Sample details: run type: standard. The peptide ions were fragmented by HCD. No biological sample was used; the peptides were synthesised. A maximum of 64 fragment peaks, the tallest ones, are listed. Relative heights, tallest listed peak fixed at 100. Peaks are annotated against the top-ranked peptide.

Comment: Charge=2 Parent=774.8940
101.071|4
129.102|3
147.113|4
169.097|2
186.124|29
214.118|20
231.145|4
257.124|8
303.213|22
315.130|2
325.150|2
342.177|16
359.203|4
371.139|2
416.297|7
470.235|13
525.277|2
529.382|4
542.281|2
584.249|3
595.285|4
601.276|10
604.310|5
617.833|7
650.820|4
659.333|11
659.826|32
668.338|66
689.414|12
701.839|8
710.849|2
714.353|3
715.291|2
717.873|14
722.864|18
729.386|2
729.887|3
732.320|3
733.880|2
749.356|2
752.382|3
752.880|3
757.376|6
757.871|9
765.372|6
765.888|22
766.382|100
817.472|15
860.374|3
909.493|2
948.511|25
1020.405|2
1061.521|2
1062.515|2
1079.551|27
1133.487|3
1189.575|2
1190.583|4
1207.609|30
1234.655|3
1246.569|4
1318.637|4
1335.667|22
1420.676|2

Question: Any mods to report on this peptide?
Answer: Yes, list carbamidomethylation on C8.

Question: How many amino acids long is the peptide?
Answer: Its length is 12 residues.

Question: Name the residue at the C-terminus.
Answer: Lysine, written K.

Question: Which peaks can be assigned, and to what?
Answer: 101.071 [immonium Q], 129.102 [y1-H2O], 147.113 [y1], 186.124 [a2], 214.118 [b2], 257.124 [int(QQ)], 303.213 [y2], 325.150 [b3-NH3], 342.177 [b3], 416.297 [y3], 470.235 [b4], 529.382 [y4], 584.249 [b5-NH3], 601.276 [b5], 604.310 [y9 2+], 659.826 [y10-NH3 2+], 668.338 [y10 2+], 689.414 [y5], 701.839 [b11 2+], 715.291 [b6-NH3], 717.873 [y11 2+], 732.320 [b6], 765.888 [prec-H2O 2+], 766.382 [prec-NH3 2+], 817.472 [y6], 860.374 [b7], 948.511 [y7], 1020.405 [b8], 1062.515 [y8-NH3], 1079.551 [y8], 1133.487 [b9], 1190.583 [y9-NH3], 1207.609 [y9], 1246.569 [b10], 1318.637 [y10-NH3], 1335.667 [y10]

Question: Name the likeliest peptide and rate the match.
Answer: {"NVQQMMQC[Carbamidomethyl]LIRK": "99%"}

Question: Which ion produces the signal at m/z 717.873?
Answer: m/z 717.873 is assigned as y11 2+, that is, the last 11 residues (VQQMMQCLIRK), charge 2+.